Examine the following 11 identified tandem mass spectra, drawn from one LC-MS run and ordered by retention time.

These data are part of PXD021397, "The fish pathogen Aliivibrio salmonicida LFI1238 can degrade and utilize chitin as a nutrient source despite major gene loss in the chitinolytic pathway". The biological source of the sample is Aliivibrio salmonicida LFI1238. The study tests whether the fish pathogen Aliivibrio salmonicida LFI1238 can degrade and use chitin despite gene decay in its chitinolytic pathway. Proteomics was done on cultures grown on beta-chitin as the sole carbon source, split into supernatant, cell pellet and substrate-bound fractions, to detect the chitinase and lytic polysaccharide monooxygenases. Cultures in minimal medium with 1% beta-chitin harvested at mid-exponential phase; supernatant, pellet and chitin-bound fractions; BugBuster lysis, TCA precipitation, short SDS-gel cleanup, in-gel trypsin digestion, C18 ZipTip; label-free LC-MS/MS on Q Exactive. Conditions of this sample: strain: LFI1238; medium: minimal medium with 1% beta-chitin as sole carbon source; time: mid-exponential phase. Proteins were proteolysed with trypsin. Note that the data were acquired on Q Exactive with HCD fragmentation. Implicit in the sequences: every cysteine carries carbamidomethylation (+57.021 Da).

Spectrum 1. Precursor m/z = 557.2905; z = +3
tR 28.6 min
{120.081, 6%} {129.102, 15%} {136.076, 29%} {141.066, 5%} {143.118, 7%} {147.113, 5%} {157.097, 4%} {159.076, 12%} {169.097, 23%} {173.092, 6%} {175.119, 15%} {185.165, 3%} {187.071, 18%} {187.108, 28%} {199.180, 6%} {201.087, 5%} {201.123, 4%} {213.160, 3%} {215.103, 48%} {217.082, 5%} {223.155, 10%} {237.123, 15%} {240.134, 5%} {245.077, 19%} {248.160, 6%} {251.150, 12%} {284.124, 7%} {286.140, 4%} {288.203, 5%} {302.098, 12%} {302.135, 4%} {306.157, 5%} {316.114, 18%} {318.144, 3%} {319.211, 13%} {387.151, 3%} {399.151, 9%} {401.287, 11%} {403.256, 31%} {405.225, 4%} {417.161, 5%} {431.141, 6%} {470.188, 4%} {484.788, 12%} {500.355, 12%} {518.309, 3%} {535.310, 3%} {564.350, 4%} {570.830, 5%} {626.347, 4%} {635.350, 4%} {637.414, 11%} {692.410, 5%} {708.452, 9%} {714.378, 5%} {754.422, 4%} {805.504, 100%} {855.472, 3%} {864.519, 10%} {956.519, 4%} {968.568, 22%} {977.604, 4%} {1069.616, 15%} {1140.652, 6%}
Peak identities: 175.12 is y1; 288.20 is y2; 401.29 is y3; 500.36 is y4; 637.41 is y5; 319.21 is y5^2; 708.45 is y6; 805.50 is y7; 403.26 is y7^2; 968.57 is y8; 484.79 is y8^2; 1069.62 is y9; 535.31 is y9^2; 1140.65 is y10; 570.83 is y10^2; 635.35 is y11^2; 215.10 is b2; 286.14 is b3; 626.35 is y11-18^2; 187.11 is a2; 159.08 is internal-DA-28; 169.10 is internal-PA; 173.09 is internal-AT; 185.17 is internal-VI-28; 187.07 is internal-DA; 201.09 is internal-EA; 213.16 is internal-VI; 217.08 is internal-DE-28; 245.08 is internal-DE; 284.12 is internal-EAT-18; 302.10 is internal-DAD; 302.14 is internal-EAT; 306.16 is internal-PAH; 316.11 is internal-ADE; 387.15 is internal-ADEA; 405.23 is internal-PAHV; 417.16 is internal-DEAT; 431.14 is internal-DADE; 518.31 is internal-PAHVI; 136.08 is Imm-Y
ID: VDADEATYPAHVILR
Posterior probability: 99%
Could also be: none
Chemical formula: C74H116N20O24; Mass error: +1.5 ppm
Apparently also in the isolation window: GVTYQYIIR, 2+, precursor 556.81. Ions: 157.10 is b2; 564.35 is y4; 692.41 is y5; 855.47 is y6; 956.52 is y7

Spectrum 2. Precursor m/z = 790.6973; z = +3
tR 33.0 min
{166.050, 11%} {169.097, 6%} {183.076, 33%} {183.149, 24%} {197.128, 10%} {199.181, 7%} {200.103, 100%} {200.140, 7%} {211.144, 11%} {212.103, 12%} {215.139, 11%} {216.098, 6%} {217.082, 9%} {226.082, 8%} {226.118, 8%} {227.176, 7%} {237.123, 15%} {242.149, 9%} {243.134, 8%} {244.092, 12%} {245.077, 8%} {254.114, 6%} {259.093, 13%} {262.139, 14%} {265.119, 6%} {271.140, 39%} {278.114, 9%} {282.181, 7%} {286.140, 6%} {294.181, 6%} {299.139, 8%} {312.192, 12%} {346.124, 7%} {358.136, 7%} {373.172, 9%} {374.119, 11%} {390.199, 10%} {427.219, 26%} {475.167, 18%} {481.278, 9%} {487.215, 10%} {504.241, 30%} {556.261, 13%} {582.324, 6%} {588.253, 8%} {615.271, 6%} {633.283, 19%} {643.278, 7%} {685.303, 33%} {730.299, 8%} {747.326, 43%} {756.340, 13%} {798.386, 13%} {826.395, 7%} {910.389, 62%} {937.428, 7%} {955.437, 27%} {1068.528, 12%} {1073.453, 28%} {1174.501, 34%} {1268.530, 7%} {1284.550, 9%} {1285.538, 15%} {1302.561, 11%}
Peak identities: 262.14 is y2; 390.20 is y3; 504.24 is y4; 633.28 is y5; 747.33 is y6; 910.39 is y7; 1073.45 is y8; 1174.50 is y9; 1302.56 is y10; 200.10 is b2; 271.14 is b3; 481.28 is b5; 582.32 is b6; 826.40 is b8; 955.44 is b9; 1068.53 is b10; 373.17 is y3-17; 487.22 is y4-17; 615.27 is y5-18; 730.30 is y6-17; 1284.55 is y10-18; 1285.54 is y10-17; 183.08 is b2-17; 254.11 is b3-17; 937.43 is b9-18; 169.10 is internal-AP; 183.15 is internal-PI-28; 197.13 is internal-IT-18; 211.14 is internal-PI; 215.14 is internal-IT; 216.10 is internal-NE-28; 217.08 is internal-TD; 226.08 is internal-NE-18; 237.12 is internal-TY-28; 242.15 is internal-IQ; 243.13 is internal-EI; 244.09 is internal-NE; 245.08 is internal-DE; 259.09 is internal-EE; 265.12 is internal-TY; 278.11 is internal-YN; 282.18 is internal-API; 294.18 is internal-PIT-18; 312.19 is internal-PIT; 346.12 is internal-TDE; 358.14 is internal-NEN; 374.12 is internal-DEE; 427.22 is internal-PITD; 475.17 is internal-TDEE; 556.26 is internal-PITDE; 685.30 is internal-PITDEE
ID: AQAPITDEEIQTYYNENQDK
Posterior probability: 99%
Could also be: none
Chemical formula: C101H152N26O40; Mass error: +1.8 ppm

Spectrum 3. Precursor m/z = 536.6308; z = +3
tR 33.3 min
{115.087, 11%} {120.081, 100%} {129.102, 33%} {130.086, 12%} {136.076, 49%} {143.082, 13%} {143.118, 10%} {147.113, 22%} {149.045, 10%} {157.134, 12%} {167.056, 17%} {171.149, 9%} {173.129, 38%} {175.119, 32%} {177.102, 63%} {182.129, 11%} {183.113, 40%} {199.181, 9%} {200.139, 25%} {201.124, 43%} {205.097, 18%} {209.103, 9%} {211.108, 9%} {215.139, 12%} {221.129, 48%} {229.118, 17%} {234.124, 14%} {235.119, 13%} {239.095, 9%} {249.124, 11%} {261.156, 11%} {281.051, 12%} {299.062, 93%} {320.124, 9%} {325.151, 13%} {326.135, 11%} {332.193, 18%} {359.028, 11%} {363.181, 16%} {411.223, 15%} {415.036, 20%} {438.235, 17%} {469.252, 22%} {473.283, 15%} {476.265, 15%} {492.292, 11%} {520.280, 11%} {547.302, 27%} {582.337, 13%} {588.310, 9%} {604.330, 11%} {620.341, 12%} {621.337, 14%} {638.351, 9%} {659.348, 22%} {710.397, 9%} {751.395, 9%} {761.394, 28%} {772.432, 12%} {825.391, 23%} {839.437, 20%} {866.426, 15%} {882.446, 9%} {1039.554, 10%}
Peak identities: 147.11 is y1; 261.16 is y2; 332.19 is y3; 469.25 is y4; 582.34 is y5; 710.40 is y6; 839.44 is y7; 1039.55 is y9; 520.28 is y9^2; 129.10 is y1-18; 130.09 is y1-17; 211.11 is b2-17; 325.15 is b3-18; 326.14 is b3-17; 438.24 is b4-18; 638.35 is b6-18; 200.14 is a2
ID: QVDLLSLEQIHANK
Posterior probability: 99%
Could also be: none
Chemical formula: C70H118N20O23; Mass error: +1.7 ppm

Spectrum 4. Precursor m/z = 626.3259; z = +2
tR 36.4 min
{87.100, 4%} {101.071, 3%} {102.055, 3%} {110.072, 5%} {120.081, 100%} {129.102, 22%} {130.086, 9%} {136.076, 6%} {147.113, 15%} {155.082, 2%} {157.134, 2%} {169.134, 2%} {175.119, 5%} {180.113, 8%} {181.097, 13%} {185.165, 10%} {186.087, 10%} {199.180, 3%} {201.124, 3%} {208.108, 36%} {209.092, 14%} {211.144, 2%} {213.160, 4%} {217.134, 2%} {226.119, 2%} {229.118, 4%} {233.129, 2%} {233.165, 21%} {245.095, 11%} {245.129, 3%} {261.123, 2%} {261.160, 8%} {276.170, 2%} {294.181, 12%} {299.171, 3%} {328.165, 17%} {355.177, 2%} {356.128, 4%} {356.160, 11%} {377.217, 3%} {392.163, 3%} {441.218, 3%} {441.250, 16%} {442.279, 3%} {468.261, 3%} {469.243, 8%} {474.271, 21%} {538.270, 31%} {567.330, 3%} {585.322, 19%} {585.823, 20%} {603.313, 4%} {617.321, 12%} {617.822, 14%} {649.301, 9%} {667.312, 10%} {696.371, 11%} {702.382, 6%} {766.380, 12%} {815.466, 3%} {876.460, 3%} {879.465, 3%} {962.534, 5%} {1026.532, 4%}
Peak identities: 147.11 is y1; 294.18 is y2; 441.22 is y3; 538.27 is y4; 667.31 is y5; 766.38 is y6; 879.47 is y7; 1026.53 is y8; 226.12 is b2; 129.10 is y1-18; 130.09 is y1-17; 276.17 is y2-18; 377.22 is y3-64; 474.27 is y4-64; 603.31 is y5-64; 649.30 is y5-18; 702.38 is y6-64; 815.47 is y7-64; 962.53 is y8-64; 208.11 is b2-18; 209.09 is b2-17; 355.18 is b3-18; 356.16 is b3-17; 468.26 is b4-18; 469.24 is b4-17; 567.33 is b5-18; 696.37 is b6-18; 101.07 is a1; 617.32 is p-18^2; 185.17 is internal-LV-28; 201.12 is internal-VE-28; 213.16 is internal-LV; 217.13 is internal-PF-28; 229.12 is internal-VE; 233.17 is internal-FL-28; 245.10 is internal-PM[+15.9949]; 245.13 is internal-PF; 261.16 is internal-FL; 392.16 is internal-PM[+15.9949]F; 102.06 is Imm-E; 120.08 is Imm-F; 617.82 is p-18^2 13C
ID: QPFLVEPM[+15.9949]FK
Posterior probability: 99%
Could also be: none
Chemical formula: C60H90N12O15S; Mass error: +0.3 ppm

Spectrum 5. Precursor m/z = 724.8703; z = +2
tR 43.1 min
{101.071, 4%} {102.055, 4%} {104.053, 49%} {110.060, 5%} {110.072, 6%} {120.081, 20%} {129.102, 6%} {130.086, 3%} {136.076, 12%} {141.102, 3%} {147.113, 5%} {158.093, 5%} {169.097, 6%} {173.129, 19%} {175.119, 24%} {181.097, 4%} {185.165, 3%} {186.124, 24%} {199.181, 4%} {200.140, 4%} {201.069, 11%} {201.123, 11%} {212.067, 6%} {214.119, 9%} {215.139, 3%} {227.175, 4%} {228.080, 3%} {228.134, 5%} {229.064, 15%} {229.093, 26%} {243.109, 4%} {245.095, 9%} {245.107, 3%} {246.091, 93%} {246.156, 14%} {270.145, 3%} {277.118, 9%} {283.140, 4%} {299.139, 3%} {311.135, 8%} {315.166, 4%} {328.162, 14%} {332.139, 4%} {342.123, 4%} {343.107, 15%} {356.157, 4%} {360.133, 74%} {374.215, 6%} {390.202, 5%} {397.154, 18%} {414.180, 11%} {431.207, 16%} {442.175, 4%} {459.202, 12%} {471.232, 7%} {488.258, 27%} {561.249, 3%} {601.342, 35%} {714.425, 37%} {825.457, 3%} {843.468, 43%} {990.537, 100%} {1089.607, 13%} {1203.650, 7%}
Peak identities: 175.12 is y1; 246.16 is y2; 374.22 is y3; 488.26 is y4; 601.34 is y5; 714.43 is y6; 843.47 is y7; 990.54 is y8; 1089.61 is y9; 1203.65 is y10; 246.09 is b2; 360.13 is b3; 459.20 is b4; 158.09 is y1-17; 471.23 is y4-17; 825.46 is y7-18; 228.08 is b2-18; 229.06 is b2-17; 342.12 is b3-18; 343.11 is b3-17; 442.18 is b4-17; 332.14 is a3; 431.21 is a4; 186.12 is internal-NV-28; 199.18 is internal-II-28; 200.14 is internal-IN-28; 214.12 is internal-NV; 227.18 is internal-II; 228.13 is internal-IN; 229.09 is internal-NN; 243.11 is internal-NQ; 277.12 is internal-FE; 328.16 is internal-NNV; 390.20 is internal-FEI; 101.07 is Imm-Q; 102.06 is Imm-E; 104.05 is Imm-M; 120.08 is Imm-F
ID: MNNVFEIINQAR
Posterior probability: 99%
Could also be: none
Chemical formula: C62H101N19O19S; Mass error: +1.3 ppm

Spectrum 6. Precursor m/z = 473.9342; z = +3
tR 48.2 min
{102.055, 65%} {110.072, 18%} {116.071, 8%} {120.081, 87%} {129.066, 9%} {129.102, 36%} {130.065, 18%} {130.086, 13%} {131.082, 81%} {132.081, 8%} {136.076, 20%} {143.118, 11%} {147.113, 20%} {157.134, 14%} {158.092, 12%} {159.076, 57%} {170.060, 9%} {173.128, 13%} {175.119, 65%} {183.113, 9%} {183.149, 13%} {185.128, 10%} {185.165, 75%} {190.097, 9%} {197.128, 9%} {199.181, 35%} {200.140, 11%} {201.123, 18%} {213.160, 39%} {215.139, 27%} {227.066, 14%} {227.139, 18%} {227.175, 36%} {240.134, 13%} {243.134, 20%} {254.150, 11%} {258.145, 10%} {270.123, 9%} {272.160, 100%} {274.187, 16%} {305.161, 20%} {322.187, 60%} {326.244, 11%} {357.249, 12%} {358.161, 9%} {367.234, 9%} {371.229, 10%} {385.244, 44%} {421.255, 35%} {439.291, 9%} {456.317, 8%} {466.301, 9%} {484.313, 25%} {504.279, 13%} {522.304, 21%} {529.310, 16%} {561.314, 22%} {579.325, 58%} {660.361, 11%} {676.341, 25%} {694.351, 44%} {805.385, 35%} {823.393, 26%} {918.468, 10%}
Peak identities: 175.12 is y1; 322.19 is y2; 421.26 is y3; 522.30 is y4; 579.33 is y5; 694.35 is y6; 823.39 is y7; 159.08 is b2; 272.16 is b3; 385.24 is b4; 484.31 is b5; 158.09 is y1-17; 305.16 is y2-17; 561.31 is y5-18; 676.34 is y6-18; 805.39 is y7-18; 918.47 is y8-18; 254.15 is b3-18; 367.23 is b4-18; 466.30 is b5-18; 131.08 is a2; 357.25 is a4; 456.32 is a5; 157.13 is internal-AL-28; 173.13 is internal-TV-28; 183.11 is internal-TV-18; 185.13 is internal-AL; 185.17 is internal-LV-28; 199.18 is internal-LL-28; 201.12 is internal-TV; 213.16 is internal-LV; 215.14 is internal-LE-28; 227.18 is internal-LL; 240.13 is internal-GTV-18; 243.13 is internal-LE; 258.15 is internal-GTV; 326.24 is internal-LLV; 358.16 is internal-LED; 102.06 is Imm-E; 120.08 is Imm-F
ID: SALLVLEDGTVFR
Posterior probability: 99%
Could also be: none
Chemical formula: C64H106N16O20; Mass error: +2.7 ppm

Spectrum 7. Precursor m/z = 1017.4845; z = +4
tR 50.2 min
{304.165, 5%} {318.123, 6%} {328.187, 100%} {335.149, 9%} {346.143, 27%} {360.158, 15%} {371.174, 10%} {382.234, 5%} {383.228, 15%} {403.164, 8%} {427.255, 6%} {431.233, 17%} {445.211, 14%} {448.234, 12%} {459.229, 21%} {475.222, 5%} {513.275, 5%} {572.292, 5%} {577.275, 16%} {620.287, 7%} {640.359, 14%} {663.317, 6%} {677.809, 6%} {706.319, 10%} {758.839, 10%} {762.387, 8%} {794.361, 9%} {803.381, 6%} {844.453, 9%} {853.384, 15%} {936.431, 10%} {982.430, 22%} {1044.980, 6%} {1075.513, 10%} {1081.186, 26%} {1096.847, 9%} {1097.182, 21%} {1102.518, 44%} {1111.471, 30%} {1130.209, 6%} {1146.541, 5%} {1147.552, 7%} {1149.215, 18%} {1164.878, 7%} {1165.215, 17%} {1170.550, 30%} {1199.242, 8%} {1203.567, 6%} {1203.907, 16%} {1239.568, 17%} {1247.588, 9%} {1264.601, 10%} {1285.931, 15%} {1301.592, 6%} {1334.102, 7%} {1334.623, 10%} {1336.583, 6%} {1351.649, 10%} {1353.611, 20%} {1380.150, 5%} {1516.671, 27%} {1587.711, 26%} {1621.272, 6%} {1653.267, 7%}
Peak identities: 335.15 is y2; 448.23 is y3; 577.28 is y4; 706.32 is y5; 853.38 is y6; 982.43 is y7; 1111.47 is y8; 1239.57 is y9; 620.29 is y9^2; 1353.61 is y10; 1516.67 is y11; 758.84 is y11^2; 1587.71 is y12; 794.36 is y12^2; 936.43 is y16^2; 1653.27 is y29^2; 1102.52 is y29^3; 1170.55 is y31^3; 1203.57 is y32^3; 328.19 is b3; 459.23 is b4; 762.39 is b7; 318.12 is y2-17; 1336.58 is y10-17; 1621.27 is y29-64^2; 431.23 is a4; 304.17 is internal-VGF; 346.14 is internal-DMV; 360.16 is internal-LDM; 371.17 is internal-PCI; 403.16 is internal-EIC; 640.36 is internal-PCIIR; 1203.91 is y32^3 13C
ID: VLDMVGFPCIIRPSFTM[+15.9949]GGTGGGIAYNKEEFEEICR
Posterior probability: 90%
Could also be: none
Chemical formula: C178H276N46O55S4; Mass error: -0.2 ppm

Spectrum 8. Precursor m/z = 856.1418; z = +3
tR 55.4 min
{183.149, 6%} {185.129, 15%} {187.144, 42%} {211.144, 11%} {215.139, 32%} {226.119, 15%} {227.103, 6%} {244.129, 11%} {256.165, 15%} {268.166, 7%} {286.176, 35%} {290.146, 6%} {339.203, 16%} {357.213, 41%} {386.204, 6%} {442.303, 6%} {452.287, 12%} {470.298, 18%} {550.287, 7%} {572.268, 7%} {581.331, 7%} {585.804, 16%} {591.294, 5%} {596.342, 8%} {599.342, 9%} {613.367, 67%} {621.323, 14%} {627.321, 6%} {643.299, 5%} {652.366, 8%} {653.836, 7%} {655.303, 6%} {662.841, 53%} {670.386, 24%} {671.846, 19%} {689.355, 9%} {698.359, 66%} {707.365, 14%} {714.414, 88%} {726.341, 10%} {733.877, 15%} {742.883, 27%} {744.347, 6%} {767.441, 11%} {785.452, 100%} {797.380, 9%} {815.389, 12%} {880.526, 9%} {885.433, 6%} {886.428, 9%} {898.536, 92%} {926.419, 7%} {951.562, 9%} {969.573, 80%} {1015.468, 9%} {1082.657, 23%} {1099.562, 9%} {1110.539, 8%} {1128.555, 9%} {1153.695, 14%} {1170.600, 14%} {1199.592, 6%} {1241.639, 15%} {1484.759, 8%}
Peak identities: 290.15 is y2; 613.37 is y5; 714.41 is y6; 785.45 is y7; 898.54 is y8; 969.57 is y9; 1082.66 is y10; 1153.70 is y11; 215.14 is b2; 286.18 is b3; 357.21 is b4; 470.30 is b5; 599.34 is b6; 1099.56 is b11; 550.29 is b11^2; 1170.60 is b12; 585.80 is b12^2; 1241.64 is b13; 621.32 is b13^2; 671.85 is b14^2; 707.37 is b15^2; 1484.76 is b16; 742.88 is b16^2; 386.20 is y3-17; 596.34 is y5-17; 767.44 is y7-18; 880.53 is y8-18; 951.56 is y9-18; 268.17 is b3-18; 339.20 is b4-18; 452.29 is b5-18; 581.33 is b6-18; 652.37 is b7-18; 662.84 is b14-18^2; 698.36 is b15-18^2; 733.88 is b16-18^2; 187.14 is a2; 442.30 is a5; 183.15 is internal-PL-28; 185.13 is internal-IA; 211.14 is internal-PL; 244.13 is internal-DK; 256.17 is internal-IAA
ID: TIAAIEAGDKEAATAALAIATPLLDR
Posterior probability: 99%
Could also be: none
Chemical formula: C112H192N30O38; Mass error: +0.9 ppm

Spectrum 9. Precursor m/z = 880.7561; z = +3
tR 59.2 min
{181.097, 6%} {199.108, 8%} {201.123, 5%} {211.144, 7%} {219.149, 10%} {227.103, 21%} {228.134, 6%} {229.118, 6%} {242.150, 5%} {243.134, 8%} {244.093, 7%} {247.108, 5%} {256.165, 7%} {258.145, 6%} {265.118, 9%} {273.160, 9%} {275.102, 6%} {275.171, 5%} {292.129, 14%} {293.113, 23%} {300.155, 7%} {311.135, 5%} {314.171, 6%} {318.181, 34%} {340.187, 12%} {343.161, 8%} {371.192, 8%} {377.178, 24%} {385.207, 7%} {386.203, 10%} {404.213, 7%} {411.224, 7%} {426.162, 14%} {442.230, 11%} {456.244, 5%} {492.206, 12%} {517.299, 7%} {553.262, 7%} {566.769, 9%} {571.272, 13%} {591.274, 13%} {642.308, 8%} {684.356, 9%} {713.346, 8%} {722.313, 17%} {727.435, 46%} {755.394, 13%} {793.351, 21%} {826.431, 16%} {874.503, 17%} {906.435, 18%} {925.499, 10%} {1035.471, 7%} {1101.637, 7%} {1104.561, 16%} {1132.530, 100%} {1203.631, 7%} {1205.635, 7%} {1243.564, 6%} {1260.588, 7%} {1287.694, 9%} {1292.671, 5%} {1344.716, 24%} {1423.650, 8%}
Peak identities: 377.18 is y3; 492.21 is y4; 591.27 is y5; 722.31 is y6; 793.35 is y7; 906.44 is y8; 1035.47 is y9; 1132.53 is y10; 566.77 is y10^2; 1260.59 is y11; 1423.65 is y12; 256.17 is b3; 385.21 is b4; 456.24 is b5; 571.27 is b6; 684.36 is b7; 755.39 is b8; 826.43 is b9; 925.50 is b10; 1243.56 is y11-17; 553.26 is b6-18; 199.11 is internal-PE-28; 201.12 is internal-DL-28; 227.10 is internal-PE; 229.12 is internal-DL; 242.15 is internal-AAV; 243.13 is internal-IE; 265.12 is internal-YE-28; 275.10 is internal-YE-18; 292.13 is internal-YQ; 293.11 is internal-YE; 300.16 is internal-ADL; 314.17 is internal-AIE; 340.19 is internal-PEL; 371.19 is internal-ADLA; 411.22 is internal-PELA
ID: AAIEADLAAVYEYQPELAMVDSDR
Posterior probability: 99%
Could also be: none
Chemical formula: C115H178N28O41S; Mass error: +1.5 ppm

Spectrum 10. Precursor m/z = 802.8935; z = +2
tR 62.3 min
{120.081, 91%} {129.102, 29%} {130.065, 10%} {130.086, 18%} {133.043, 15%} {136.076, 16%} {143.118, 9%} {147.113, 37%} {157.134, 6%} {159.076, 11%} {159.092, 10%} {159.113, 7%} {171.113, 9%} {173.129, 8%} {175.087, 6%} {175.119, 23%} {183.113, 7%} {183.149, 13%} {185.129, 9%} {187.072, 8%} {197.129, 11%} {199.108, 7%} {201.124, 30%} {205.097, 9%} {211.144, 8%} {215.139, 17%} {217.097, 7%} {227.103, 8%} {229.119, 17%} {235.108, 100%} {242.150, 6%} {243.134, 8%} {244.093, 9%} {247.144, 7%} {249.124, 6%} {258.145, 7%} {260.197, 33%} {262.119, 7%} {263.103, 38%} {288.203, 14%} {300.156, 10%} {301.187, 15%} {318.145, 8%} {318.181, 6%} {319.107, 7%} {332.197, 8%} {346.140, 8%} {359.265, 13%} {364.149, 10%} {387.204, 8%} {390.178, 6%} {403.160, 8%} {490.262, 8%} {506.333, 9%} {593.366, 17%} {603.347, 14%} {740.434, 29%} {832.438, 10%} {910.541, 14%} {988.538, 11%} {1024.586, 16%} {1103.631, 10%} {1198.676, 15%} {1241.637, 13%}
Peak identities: 147.11 is y1; 260.20 is y2; 359.27 is y3; 506.33 is y4; 593.37 is y5; 740.43 is y6; 910.54 is y8; 1024.59 is y9; 1241.64 is y11; 263.10 is b2; 364.15 is b3; 129.10 is y1-18; 130.09 is y1-17; 346.14 is b3-18; 403.16 is b4-18; 235.11 is a2; 143.12 is internal-GL-28; 159.08 is internal-TG; 171.11 is internal-GL; 247.14 is internal-FV; 249.12 is internal-FT; 318.18 is internal-GLF; 319.11 is internal-TGC; 120.08 is Imm-F; 133.04 is Imm-C(cam)
ID: DFTGCNGLFSFVLK
Posterior probability: 99%
Could also be: none
Chemical formula: C74H109N17O21S; Mass error: +1.2 ppm

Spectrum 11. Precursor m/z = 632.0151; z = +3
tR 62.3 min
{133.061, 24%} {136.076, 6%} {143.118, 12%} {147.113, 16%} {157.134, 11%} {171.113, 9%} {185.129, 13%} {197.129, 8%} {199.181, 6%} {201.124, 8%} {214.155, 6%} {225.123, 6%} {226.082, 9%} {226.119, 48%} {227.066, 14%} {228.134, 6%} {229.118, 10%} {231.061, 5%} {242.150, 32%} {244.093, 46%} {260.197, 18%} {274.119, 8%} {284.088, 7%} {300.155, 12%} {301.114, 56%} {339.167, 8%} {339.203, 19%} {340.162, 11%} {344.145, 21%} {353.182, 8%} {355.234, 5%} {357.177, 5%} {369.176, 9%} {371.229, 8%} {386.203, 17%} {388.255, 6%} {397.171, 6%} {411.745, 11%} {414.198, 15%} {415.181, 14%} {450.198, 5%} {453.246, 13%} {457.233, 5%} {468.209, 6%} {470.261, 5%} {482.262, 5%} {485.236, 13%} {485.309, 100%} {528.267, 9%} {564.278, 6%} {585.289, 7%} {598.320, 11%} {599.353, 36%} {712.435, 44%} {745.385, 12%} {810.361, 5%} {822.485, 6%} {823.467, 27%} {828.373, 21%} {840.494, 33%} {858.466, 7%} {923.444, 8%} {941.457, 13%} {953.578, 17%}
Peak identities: 147.11 is y1; 260.20 is y2; 388.26 is y3; 485.31 is y4; 599.35 is y5; 712.44 is y6; 840.49 is y7; 953.58 is y8; 244.09 is b2; 301.11 is b3; 414.20 is b4; 485.24 is b5; 598.32 is b6; 828.37 is b8; 941.46 is b9; 371.23 is y3-17; 823.47 is y7-17; 226.08 is b2-18; 227.07 is b2-17; 284.09 is b3-17; 397.17 is b4-17; 468.21 is b5-17; 810.36 is b8-18; 923.44 is b9-18; 386.20 is a4; 143.12 is internal-GI-28; 157.13 is internal-IA-28; 171.11 is internal-GI; 185.13 is internal-IA; 201.12 is internal-LD-28; 214.16 is internal-LQ-28; 226.12 is internal-PQ; 228.13 is internal-LN; 229.12 is internal-LD; 231.06 is internal-DD; 242.15 is internal-LQ; 300.16 is internal-ALD; 339.20 is internal-PQI; 340.16 is internal-NPQ; 344.15 is internal-LDD; 355.23 is internal-LLQ; 415.18 is internal-ALDD; 453.25 is internal-QLNP; 457.23 is internal-LDDL; 470.26 is internal-DLLQ
ID: DQGIALDDLLQLNPQIK
Posterior probability: 99%
Could also be: none
Chemical formula: C83H140N22O28; Mass error: +1.4 ppm